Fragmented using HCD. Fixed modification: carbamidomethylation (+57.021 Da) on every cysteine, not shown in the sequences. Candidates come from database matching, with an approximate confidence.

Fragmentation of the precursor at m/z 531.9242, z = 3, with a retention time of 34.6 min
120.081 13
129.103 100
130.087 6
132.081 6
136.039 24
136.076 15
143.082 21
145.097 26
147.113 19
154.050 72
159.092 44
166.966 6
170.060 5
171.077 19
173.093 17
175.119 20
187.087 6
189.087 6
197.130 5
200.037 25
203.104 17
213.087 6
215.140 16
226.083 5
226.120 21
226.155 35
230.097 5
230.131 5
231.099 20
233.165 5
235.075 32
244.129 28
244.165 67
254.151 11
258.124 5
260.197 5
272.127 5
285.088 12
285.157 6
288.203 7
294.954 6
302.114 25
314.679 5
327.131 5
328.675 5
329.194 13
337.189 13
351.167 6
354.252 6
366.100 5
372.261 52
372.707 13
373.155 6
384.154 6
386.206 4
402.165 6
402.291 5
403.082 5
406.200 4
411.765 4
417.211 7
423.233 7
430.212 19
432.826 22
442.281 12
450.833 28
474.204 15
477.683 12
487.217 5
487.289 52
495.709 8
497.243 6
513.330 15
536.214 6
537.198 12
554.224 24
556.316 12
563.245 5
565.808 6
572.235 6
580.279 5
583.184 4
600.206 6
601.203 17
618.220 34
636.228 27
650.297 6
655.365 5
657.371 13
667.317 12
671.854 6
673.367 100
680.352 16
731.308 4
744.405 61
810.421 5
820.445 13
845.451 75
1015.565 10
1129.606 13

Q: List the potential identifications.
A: SM(ox)TENGLTAWDKPK
How sure: firm
Runners-up: none found

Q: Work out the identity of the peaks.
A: 129.103: y1-H2O, 130.087: y1-NH3, 147.113: y1, 159.092: Imm-W, 171.077: b2-CH4SO, 226.155: y2-H2O, 235.075: b2, 244.165: y2, 272.127: b3-CH4SO, 285.157: int. NGL, 328.675: y5-NH3++, 337.189: y5++, 354.252: y3-H2O, 372.261: y3, 372.707: y6++, 373.155: int. AWD, 386.206: int. NGLT, 402.165: int. TENG, 423.233: y7++, 430.212: int. WDK, 487.289: y4, 572.235: b6-CH4SO, 618.220: b6-H2O, 636.228: b6, 655.365: y5-H2O, 673.367: y5, 680.352: y12++, 731.308: b7-H2O, 744.405: y6, 845.451: y7, 1015.565: y9, 1129.606: y10

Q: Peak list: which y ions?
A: y1, y2, y3, y4, y5, y6, y7, y9, y10 and y12.

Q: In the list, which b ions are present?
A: b2 and b6.

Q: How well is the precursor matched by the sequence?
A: Expected m/z 531.9241; deviation +0.2 ppm.

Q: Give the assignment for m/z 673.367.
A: Identity of m/z 673.367: y5 - the last 5 residues (WDKPK), charge 1+.